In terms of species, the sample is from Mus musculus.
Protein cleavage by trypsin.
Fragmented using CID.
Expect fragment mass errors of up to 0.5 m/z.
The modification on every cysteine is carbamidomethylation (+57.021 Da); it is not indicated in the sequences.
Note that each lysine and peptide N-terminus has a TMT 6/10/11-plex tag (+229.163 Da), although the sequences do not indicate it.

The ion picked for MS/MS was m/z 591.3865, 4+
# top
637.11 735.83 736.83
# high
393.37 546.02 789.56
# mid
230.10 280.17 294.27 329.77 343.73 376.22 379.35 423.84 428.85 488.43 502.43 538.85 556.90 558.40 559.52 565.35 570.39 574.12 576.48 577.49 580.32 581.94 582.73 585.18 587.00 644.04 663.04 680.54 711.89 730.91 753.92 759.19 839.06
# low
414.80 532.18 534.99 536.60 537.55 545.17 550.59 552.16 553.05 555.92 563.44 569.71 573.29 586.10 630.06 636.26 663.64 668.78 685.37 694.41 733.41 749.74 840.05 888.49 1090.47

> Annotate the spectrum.
637.11 → y7^2
789.56 → y10^2
546.02 → b6^2
393.37 → b3^2
428.85 → b4^2
753.92 → y9^2
680.54 → y8^2
423.84 → y3^2
502.43 → b5^2
343.73 → b2^2
538.85 → y5^2
839.06 → y11^2
644.04 → b8^2
759.19 → b10^2
294.27 → b1^2
559.52 → a1
376.22 → y1
888.49 → y12^2
733.41 → y2
694.41 → b9^2

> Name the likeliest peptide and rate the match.
KVVAFSPVTELKK (99%)

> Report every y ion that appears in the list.
y1, y2, y3, y5, y7, y8, y9, y10, y11 and y12.

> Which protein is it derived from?
ATP-dependent 6-phosphofructokinase, liver type (Pfkl, P12382), residues 715 to 727.